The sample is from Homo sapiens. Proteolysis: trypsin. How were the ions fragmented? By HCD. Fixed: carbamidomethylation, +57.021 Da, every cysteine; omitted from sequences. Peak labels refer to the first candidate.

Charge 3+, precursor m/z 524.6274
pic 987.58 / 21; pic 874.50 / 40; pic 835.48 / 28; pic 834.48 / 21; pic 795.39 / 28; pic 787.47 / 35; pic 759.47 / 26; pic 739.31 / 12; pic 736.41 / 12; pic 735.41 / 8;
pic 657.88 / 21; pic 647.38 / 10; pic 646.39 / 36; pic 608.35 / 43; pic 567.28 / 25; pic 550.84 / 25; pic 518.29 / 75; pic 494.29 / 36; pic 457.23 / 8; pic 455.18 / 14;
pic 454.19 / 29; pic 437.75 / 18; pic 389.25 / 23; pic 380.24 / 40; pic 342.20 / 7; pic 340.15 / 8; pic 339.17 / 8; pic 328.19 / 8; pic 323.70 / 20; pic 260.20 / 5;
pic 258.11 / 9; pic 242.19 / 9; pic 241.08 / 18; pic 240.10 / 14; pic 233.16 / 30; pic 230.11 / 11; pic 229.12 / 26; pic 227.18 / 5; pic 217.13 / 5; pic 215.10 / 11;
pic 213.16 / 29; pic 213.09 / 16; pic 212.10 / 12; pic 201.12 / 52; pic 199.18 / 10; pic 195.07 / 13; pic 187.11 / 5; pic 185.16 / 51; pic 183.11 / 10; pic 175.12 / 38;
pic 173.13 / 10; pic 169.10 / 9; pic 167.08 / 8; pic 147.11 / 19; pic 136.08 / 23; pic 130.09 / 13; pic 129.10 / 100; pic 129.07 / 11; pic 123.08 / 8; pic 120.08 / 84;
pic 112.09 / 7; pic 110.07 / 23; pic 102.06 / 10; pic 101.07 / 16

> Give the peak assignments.
175.12 is y1 +R, 389.25 is y3 +TL, 518.29 is y4 +E, 646.39 is y5 +K, 323.70 is y5^2+, 759.47 is y6 +L, 380.24 is y6^2+, 874.50 is y7 +D, 437.75 is y7^2+, 987.58 is y8 +L, 494.29 is y8^2+, 550.84 is y9^2+ +I, 608.35 is y10^2+ +D, 657.88 is y11^2+ +V, 258.11 is b2 +QE, 240.10 is b2-H2O, 241.08 is b2-NH3, 339.17 is b3-H2O, 340.15 is b3-NH3, 454.19 is b4-H2O, 567.28 is b5-H2O, 795.39 is b7-H2O, 101.07 is a1, 230.11 is a2, 187.11 is int(VD-CO), 199.18 is int(IL-CO), 201.12 is int(EV-CO), 215.10 is int(VD), 227.18 is int(IL), 229.12 is int(EV), 242.19 is int(LK), 328.19 is int(VDI), 342.20 is int(DIL), 457.23 is int(EVDI), 102.06 is imm E, 112.09 is imm R-NH3

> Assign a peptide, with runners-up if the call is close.
1. QEVDILDLKETLR (prob. 99%)